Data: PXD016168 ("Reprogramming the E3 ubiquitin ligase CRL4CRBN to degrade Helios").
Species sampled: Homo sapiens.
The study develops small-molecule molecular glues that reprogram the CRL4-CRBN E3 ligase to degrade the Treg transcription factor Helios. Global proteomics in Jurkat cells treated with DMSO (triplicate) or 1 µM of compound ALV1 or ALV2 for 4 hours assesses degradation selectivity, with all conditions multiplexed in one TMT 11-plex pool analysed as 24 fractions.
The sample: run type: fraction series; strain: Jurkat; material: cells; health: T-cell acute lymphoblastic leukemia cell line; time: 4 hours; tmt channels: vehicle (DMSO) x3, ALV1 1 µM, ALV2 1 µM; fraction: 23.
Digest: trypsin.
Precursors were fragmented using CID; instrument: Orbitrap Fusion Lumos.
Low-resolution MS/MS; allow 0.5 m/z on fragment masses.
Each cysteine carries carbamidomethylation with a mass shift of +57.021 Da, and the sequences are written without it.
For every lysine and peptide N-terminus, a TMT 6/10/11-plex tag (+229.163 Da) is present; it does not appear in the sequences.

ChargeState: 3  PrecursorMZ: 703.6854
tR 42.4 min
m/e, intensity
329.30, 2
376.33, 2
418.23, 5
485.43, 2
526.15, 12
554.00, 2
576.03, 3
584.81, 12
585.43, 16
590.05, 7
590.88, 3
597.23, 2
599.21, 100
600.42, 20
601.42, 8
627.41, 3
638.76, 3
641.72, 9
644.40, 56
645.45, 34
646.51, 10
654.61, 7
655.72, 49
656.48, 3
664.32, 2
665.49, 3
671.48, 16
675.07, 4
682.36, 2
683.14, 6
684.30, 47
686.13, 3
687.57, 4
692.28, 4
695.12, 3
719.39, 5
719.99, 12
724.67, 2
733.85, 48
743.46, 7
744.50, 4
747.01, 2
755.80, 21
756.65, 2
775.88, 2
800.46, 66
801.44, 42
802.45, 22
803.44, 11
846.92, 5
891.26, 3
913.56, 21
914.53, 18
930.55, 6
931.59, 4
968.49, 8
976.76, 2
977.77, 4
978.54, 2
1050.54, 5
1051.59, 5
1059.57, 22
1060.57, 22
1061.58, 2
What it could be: {"VGVDSDQEHLGVPENER": 0.99}
Elemental formula: C85[13C]4H142N25[15N]O33 | Calculated mass: 2108.0337 Da | Mass error: +0.3 ppm | Bonds covered: 12 of 16 | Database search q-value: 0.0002 | From protein: Sodium/hydrogen exchanger 6 (SLC9A6, Q92581) | Protein's organism: Homo sapiens
Fragment ions: 329.30 (b1+), 418.23 (y3+), 485.43 (b3+), 526.15 (y9++), 599.21 (b9++), 644.40 (y5+), 654.61 (y11++), 655.72 (b10++), 684.30 (b11++), 687.57 (b5+), 733.85 (b12++), 743.46 (y6+), 744.50 (y6+ M+1), 755.80 (y13++), 800.46 (y7+), 801.44 (y7+ M+1), 913.56 (y8+), 930.55 (b7+), 931.59 (b7+ M+1), 1050.54 (y9+), 1059.57 (b8+)